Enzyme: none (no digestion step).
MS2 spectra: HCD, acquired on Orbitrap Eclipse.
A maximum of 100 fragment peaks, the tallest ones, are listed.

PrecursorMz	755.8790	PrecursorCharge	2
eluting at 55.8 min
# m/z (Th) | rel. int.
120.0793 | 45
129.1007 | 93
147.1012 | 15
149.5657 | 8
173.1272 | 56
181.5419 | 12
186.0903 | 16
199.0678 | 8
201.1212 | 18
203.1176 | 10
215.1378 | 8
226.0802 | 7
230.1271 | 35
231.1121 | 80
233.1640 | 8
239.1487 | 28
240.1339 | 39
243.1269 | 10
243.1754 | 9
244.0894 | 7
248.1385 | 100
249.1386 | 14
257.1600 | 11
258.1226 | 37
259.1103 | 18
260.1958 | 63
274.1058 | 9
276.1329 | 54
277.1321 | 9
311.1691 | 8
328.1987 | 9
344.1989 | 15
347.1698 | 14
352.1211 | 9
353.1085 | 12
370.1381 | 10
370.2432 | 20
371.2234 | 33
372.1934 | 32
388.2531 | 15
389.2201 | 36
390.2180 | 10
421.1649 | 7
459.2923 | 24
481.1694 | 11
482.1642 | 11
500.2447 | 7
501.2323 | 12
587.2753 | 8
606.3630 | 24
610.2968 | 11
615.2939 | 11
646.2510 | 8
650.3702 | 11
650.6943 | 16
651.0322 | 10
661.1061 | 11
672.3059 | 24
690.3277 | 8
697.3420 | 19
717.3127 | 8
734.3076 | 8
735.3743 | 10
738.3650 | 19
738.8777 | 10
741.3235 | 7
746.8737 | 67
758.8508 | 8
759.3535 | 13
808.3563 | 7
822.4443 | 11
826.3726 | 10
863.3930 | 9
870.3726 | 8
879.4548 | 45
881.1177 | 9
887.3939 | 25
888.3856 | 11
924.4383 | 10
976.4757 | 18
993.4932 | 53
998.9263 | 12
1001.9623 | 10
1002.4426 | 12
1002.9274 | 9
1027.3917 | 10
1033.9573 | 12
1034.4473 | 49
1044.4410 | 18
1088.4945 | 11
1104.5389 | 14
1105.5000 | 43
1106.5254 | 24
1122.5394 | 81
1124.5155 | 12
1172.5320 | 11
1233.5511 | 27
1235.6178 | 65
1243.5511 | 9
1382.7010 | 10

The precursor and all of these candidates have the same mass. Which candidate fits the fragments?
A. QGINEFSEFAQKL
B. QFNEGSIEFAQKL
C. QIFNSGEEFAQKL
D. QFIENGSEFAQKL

Select D (QFIENGSEFAQKL).

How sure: 99%
Marked peaks: [(120.08, "immonium F"), (248.14, "a2+"), (257.16, "QK internal"), (258.12, "b2-H2O+"), (259.11, "b2-NH3+"), (260.20, "y2+"), (276.13, "b2+"), (328.20, "AQK internal"), (347.17, "FAQ internal"), (370.24, "y3-H2O+"), (371.22, "y3-NH3+"), (372.19, "b3-NH3+"), (388.25, "y3+"), (389.22, "b3+"), (459.29, "y4+"), (500.24, "b4-H2O+"), (501.23, "b4-NH3+"), (606.36, "y5+"), (672.31, "b6-NH3+"), (690.33, "b12++"), (746.87, "prec-H2O++"), (822.44, "y7+"), (879.45, "y8+"), (887.39, "b8-H2O+"), (888.39, "b8-NH3+"), (976.48, "y9-NH3+"), (993.49, "y9+"), (1034.45, "b9-H2O+"), (1104.54, "y10-H2O+"), (1105.50, "b10-H2O+"), (1122.54, "y10+"), (1233.55, "b11-H2O+"), (1235.62, "y11+"), (1382.70, "y12+")]